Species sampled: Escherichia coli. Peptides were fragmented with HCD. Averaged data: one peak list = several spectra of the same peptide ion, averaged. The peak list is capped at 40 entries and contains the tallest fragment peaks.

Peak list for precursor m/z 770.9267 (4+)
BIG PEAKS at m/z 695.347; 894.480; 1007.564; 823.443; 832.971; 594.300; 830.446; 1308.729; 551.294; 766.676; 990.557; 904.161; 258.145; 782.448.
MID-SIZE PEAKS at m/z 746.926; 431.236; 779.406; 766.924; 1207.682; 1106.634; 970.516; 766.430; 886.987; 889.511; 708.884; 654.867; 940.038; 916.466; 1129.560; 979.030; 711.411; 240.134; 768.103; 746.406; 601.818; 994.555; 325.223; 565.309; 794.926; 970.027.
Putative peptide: VGTIGHVDHGKTTLTAAITTVLAKTYGGAAR
Confidence in the match: confident, 99%
Alternative assignments: nothing close
Mods: none
Residues whose order the peaks leave open: V1-T3, G5-H6, V7-D8, G10-K11, G27-R31
Peak labels: 240.13 (b3-H2O) | 258.15 (b3) | 431.24 (y5) | 551.29 (b11^2) | 565.31 (b6) | 594.30 (y6) | 601.82 (b12^2) | 654.87 (y13^2) | 695.35 (y7) | 708.88 (b14^2) | 711.41 (y14^2) | 746.93 (y15^2) | 766.43 (precursor-H2O^4) | 766.68 (precursor-NH3^4) | 766.92 (precursor-NH3^4 iso1) | 768.10 (y23^3) | 779.41 (b8) | 782.45 (y16^2) | 794.93 (b16^2) | 823.44 (y8) | 830.45 (b17^2) | 832.97 (y17^2) | 886.99 (b18^2) | 889.51 (y18^2) | 894.48 (y9) | 904.16 (y27^3) | 916.47 (b9) | 940.04 (y19^2) | 979.03 (b20-H2O^2) | 990.56 (y20^2) | 1007.56 (y10) | 1106.63 (y11) | 1207.68 (y12) | 1308.73 (y13)